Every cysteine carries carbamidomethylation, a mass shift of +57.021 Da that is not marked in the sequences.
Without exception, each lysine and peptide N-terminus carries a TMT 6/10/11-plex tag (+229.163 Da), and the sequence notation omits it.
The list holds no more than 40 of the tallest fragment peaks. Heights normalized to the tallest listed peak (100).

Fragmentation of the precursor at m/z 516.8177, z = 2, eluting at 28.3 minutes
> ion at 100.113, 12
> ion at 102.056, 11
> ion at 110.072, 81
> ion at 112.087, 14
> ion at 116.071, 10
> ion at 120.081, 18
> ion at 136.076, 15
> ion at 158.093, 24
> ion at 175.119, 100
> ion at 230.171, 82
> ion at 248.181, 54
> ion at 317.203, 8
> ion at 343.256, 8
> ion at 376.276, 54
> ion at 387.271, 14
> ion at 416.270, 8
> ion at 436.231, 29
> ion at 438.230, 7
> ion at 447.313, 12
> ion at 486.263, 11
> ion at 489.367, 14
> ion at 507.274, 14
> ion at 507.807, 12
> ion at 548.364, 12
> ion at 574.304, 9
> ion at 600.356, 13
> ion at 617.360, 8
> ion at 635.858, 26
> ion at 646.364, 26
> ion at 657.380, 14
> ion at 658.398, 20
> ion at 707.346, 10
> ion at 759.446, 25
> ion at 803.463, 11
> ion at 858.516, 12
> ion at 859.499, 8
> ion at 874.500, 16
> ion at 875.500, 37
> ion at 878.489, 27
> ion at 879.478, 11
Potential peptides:
* SVIELSR, favoured
* SVIEISR, outside chance
I/L variants: identical fragment masses.
Measured neutral mass: 1031.621 Da
Interpreted peaks (first sequence):
> ion at 100.113, 12 "?"
> ion at 102.056, 11 "immonium E"
> ion at 110.072, 81 "?"
> ion at 112.087, 14 "immonium R-NH3"
> ion at 116.071, 10 "?"
> ion at 120.081, 18 "?"
> ion at 136.076, 15 "?"
> ion at 158.093, 24 "y1-NH3"
> ion at 175.119, 100 "y1"
> ion at 230.171, 82 "intact tag"
> ion at 248.181, 54 "?"
> ion at 317.203, 8 "b1"
> ion at 343.256, 8 "?"
> ion at 376.276, 54 "?"
> ion at 387.271, 14 "?"
> ion at 416.270, 8 "b2"
> ion at 436.231, 29 "?"
> ion at 438.230, 7 "?"
> ion at 447.313, 12 "?"
> ion at 486.263, 11 "y4-H2O"
> ion at 489.367, 14 "?"
> ion at 507.274, 14 "?"
> ion at 507.807, 12 "parent-H2O²⁺"
> ion at 548.364, 12 "?"
> ion at 574.304, 9 "?"
> ion at 600.356, 13 "?"
> ion at 617.360, 8 "y5"
> ion at 635.858, 26 "?"
> ion at 646.364, 26 "?"
> ion at 657.380, 14 "?"
> ion at 658.398, 20 "b4"
> ion at 707.346, 10 "?"
> ion at 759.446, 25 "?"
> ion at 803.463, 11 "?"
> ion at 858.516, 12 "b6"
> ion at 859.499, 8 "?"
> ion at 874.500, 16 "?"
> ion at 875.500, 37 "?"
> ion at 878.489, 27 "?"
> ion at 879.478, 11 "?"

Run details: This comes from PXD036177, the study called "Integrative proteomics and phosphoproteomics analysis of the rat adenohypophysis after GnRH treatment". Material from Rattus norvegicus was analysed. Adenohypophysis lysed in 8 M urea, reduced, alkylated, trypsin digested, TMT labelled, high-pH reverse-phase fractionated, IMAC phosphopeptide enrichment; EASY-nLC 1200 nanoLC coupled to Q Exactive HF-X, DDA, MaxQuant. Recorded for this sample: material: adenohypophysis; multiplexed conditions: negative control and GnRH (gonadorelin) treated. The digestion used trypsin. The technique used to fragment the peptides was HCD.